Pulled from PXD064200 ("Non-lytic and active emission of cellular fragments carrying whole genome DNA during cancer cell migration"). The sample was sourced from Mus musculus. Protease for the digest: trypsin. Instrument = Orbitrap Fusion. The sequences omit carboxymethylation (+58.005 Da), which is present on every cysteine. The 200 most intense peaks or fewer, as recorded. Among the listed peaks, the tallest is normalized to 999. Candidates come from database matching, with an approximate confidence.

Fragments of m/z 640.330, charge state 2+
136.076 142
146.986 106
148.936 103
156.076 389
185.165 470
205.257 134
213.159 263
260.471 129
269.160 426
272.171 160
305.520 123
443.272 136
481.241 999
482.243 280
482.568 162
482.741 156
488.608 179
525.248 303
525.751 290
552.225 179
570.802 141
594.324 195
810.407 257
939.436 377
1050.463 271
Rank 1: VLQEDTLPDLH, high
Formula: C56H90N14O20 | Monoisotopic mass: 1278.6456 Da | Backbone bonds with an ion: 6 of 10 | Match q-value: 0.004 | Termini: one end was not made by the enzyme
Peaks accounted for: 156.076 [y1], 185.165 [a2], 213.159 [b2], 269.160 [y2], 481.241 [y4], 482.243 [y4 13C], 525.248 [y9-H2O(2+)], 525.751 [y9-H2O(2+) 13C], 594.324 [y5], 939.436 [y8], 1050.463 [y9-NH3]